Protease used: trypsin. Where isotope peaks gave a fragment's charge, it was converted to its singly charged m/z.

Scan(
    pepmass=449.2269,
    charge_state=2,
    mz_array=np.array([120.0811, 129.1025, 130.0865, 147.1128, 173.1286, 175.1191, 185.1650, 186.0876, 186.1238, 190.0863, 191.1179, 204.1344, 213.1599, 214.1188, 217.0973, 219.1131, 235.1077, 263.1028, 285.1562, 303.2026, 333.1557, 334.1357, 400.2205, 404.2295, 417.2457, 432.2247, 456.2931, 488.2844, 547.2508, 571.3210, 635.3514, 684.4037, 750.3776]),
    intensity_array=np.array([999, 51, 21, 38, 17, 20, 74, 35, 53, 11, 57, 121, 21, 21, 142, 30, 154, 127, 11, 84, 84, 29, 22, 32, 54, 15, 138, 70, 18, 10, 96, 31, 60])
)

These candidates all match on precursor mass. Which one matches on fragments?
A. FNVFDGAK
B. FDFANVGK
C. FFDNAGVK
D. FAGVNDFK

FDFANVGK, listed as B.

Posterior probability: 0.99
Peak annotations:
y(1)	147.1128
y(2)	204.1344
y(3)	303.2026
y(4)	417.2457
y(5)	488.2844
y(6)	635.3514
y(7)	750.3776
b(2)	263.1028
y(1)-H2O	129.1025
y(1)-NH3	130.0865
y(2)-H2O	186.1238
y(4)-NH3	400.2205
a(2)	235.1077
internal AN	186.0876
internal FA-CO	191.1179
internal NV	214.1188
internal FA	219.1131
internal ANV	285.1562
internal FAN	333.1557
internal FANV	432.2247
immonium F	120.0811